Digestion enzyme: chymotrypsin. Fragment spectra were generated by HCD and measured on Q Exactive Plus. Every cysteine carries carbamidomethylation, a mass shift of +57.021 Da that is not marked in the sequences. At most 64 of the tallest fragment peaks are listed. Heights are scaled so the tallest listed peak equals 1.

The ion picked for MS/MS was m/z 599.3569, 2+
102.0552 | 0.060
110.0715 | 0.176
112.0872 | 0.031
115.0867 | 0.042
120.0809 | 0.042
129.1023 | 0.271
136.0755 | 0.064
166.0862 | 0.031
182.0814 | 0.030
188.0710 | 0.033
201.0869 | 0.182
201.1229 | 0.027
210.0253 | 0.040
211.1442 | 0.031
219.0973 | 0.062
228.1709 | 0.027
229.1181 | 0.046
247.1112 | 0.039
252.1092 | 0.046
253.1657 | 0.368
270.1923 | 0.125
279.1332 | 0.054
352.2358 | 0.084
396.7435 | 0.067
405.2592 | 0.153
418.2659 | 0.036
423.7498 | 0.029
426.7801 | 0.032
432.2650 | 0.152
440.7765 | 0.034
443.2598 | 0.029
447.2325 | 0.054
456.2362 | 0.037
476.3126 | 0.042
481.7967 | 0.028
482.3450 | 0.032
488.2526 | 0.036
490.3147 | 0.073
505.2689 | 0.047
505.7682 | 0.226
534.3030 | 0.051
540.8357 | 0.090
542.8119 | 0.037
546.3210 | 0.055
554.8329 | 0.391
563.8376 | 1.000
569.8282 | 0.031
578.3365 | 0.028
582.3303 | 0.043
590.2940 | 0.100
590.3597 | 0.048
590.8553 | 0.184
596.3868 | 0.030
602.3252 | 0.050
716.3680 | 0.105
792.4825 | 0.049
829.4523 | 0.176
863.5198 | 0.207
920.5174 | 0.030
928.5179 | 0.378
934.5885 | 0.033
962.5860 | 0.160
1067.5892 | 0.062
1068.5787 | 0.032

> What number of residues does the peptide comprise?
A total of 11 residues.

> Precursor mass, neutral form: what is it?
1196.699 Da, calculated as (m/z − 1.00728) × 2.

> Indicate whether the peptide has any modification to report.
No modification to report.

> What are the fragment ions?
| m/z | ion |
|---|---|
| 219.0973 | y2 |
| 602.3252 | y6 |
| 716.3680 | y7 |
| 829.4523 | y8 |
| 928.5179 | y9 |
| 542.8119 | y10²⁺ |
| 270.1923 | b2 |
| 482.3450 | b4 |
| 596.3868 | b5 |
| 405.2592 | b7²⁺ |
| 440.7765 | b8²⁺ |
| 490.3147 | b9²⁺ |
| 554.8329 | b10²⁺ |
| 201.0869 | y2-H2O |
| 1067.5892 | y10-NH3 |
| 534.3030 | y10-NH3²⁺ |
| 253.1657 | b2-NH3 |
| 352.2358 | b3-NH3 |
| 792.4825 | b7-NH3 |
| 396.7435 | b7-NH3²⁺ |
| 863.5198 | b8-NH3 |
| 432.2650 | b8-NH3²⁺ |
| 962.5860 | b9-NH3 |
| 481.7967 | b9-NH3²⁺ |
| 546.3210 | b10-NH3²⁺ |
| 201.1229 | internal VE-CO |
| 229.1181 | internal VE |
| 102.0552 | imm E |
| 112.0872 | imm R-NH3 |

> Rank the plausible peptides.
IRVINGRAVEA (0.99)

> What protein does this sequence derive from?
Isocitrate dehydrogenase [NAD] subunit gamma, mitochondrial (IDH3G, P51553), residues 383 to 393.

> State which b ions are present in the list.
b2, b4, b5, b7, b8, b9 and b10.